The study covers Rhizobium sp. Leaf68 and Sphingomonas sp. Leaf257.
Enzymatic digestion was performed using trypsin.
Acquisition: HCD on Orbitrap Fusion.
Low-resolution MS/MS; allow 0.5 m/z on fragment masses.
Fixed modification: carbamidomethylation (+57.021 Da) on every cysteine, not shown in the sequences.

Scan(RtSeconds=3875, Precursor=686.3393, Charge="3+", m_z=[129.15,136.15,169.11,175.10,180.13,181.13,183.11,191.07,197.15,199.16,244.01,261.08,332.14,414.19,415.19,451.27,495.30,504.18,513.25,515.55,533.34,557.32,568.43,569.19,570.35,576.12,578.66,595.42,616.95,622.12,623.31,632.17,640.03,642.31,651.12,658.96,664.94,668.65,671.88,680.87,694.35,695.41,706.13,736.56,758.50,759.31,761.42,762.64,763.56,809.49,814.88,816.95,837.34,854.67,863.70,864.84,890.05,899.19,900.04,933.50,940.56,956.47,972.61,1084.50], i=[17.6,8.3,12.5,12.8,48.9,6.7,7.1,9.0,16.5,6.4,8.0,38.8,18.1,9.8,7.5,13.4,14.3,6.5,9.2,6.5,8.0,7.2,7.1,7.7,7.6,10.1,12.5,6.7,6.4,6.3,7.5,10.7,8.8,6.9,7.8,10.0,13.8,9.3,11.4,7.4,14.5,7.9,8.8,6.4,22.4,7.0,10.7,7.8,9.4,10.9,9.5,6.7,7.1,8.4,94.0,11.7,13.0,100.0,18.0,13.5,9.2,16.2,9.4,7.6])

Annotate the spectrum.
* 136.15 = immonium Y
* 175.10 = y(1)
* 261.08 = b(2)
* 332.14 = b(3)
* 451.27 = y(3)
* 576.12 = y(15) 3+
* 623.31 = y(5)
* 694.35 = y(6)
* 695.41 = y(6) isotope
* 758.50 = y(13) 2+
* 809.49 = y(7)
* 814.88 = y(14) 2+
* 863.70 = y(15) 2+
* 890.05 = y(16)-H2O 2+
* 899.19 = y(16) 2+
* 956.47 = y(8)
* 972.61 = y(17) 2+
* 1084.50 = y(9)

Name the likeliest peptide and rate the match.
IM[+15.9949]APLSQSEKFDAGDYIR
Match probability: 0.99

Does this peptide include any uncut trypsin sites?
1, located after K10.

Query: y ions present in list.
y1, y3, y5, y6, y7, y8, y9, y13, y14, y15, y16 and y17.

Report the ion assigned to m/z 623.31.
m/z 623.31 is identified as y(5), representing the last 5 residues (GDYIR), charge 1+.